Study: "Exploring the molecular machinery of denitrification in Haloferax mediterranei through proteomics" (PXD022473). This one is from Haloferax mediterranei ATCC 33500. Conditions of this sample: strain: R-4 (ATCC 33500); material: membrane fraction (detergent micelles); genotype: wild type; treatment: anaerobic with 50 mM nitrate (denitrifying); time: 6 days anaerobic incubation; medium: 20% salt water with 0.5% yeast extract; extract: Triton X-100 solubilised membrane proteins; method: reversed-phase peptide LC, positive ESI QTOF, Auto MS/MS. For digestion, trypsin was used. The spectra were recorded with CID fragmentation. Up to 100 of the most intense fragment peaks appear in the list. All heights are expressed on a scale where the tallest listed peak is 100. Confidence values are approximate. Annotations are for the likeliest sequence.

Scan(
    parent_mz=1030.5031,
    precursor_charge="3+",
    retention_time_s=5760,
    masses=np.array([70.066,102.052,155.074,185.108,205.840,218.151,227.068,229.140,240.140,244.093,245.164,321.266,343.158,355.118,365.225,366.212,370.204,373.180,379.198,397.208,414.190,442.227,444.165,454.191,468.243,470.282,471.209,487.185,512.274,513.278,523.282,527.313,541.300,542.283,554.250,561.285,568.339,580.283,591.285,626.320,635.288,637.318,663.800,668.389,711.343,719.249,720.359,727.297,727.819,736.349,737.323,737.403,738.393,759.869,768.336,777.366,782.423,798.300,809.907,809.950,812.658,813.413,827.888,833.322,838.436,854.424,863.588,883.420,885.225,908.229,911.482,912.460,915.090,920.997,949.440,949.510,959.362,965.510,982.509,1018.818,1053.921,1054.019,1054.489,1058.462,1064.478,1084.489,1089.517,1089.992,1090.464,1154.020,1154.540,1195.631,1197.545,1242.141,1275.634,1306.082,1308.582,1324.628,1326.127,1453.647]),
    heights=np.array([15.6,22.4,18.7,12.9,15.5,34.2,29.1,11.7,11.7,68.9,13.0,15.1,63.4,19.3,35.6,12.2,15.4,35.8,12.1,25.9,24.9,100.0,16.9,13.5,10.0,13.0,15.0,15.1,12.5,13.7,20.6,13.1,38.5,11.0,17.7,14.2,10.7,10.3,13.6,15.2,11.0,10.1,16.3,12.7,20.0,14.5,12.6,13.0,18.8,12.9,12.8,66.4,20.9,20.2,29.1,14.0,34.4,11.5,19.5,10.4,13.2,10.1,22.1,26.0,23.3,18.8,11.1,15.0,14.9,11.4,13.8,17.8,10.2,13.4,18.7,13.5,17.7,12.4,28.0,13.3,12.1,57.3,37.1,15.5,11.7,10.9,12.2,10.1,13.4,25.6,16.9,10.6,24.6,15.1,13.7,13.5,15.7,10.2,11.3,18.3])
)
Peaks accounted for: y2 (218.151) | y3 (365.225) | y6 (737.403) | y7 (838.436) | y10 (1197.545) | y13 (1453.647) | y20^2 (1054.019) | y21^2 (1089.517) | y22^2 (1154.020) | b2 (244.093) | b3 (343.158) | b4 (442.227) | b5 (541.300) | b8 (911.482) | b9 (982.509) | y6-NH3 (720.359) | y11-NH3 (1308.582) | b2-NH3 (227.068) | b5-H2O (523.282) | b9-NH3 (965.510) | int(PGLE) (397.208) | immonium P (70.066)
First choice: DQVVVQIEAPGLEGTVGAQDDETPQFFAK at M+1, 85%; alternatively something else, 15%
Chemical formula: C136H210N34O48
Explained intensity: 38%
Cleavages seen: 13 of 28
Measured neutral mass: 3088.487 Da (M+1 peak)